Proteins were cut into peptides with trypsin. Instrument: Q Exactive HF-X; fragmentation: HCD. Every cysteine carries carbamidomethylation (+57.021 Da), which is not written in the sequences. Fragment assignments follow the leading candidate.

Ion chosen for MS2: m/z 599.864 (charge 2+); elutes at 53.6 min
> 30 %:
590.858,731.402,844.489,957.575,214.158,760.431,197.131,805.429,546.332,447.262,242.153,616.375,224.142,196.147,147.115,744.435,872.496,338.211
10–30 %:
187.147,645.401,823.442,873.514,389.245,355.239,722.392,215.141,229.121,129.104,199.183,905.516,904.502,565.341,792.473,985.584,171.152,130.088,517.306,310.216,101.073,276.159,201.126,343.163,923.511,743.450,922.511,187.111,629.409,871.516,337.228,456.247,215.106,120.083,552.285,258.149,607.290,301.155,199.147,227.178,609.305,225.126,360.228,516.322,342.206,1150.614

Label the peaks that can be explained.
[(147.115, "y(1) +K"), (276.159, "y(2) +E"), (389.245, "y(3) +L"), (517.306, "y(4) +Q"), (616.375, "y(5) +V"), (731.402, "y(6) +D"), (844.489, "y(7) +L"), (957.575, "y(8) +L"), (242.153, "b(2) +QL"), (355.239, "b(3) +L"), (129.104, "y(1)-H2O"), (130.088, "y(1)-NH3"), (258.149, "y(2)-H2O"), (224.142, "b(2)-H2O"), (225.126, "b(2)-NH3"), (337.228, "b(3)-H2O"), (338.211, "b(3)-NH3"), (565.341, "b(5)-H2O"), (792.473, "b(7)-H2O"), (101.073, "a(1)"), (214.158, "a(2)"), (590.858, "precursor-H2O^2"), (187.111, "int(DV-CO)"), (199.183, "int(LL-CO)"), (201.126, "int(LD-CO)"), (215.106, "int(DV)"), (227.178, "int(LL)"), (229.121, "int(LD)"), (342.206, "int(LLD)"), (343.163, "int(DVQ)")]

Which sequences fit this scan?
{"QLLLDVQLEK": "99%"}
Likely also present: VVTHDGITVLDVVSNVK (3+, m/z 599.01): b(2) 199.147, y(3) 360.228, y(4) 447.262, y(5) 546.332, b(5) 552.285, b(6) 609.305, y(6) 645.401, b(7) 722.392, y(7) 760.431, b(8) 823.442, y(8) 873.514, b(9) 922.511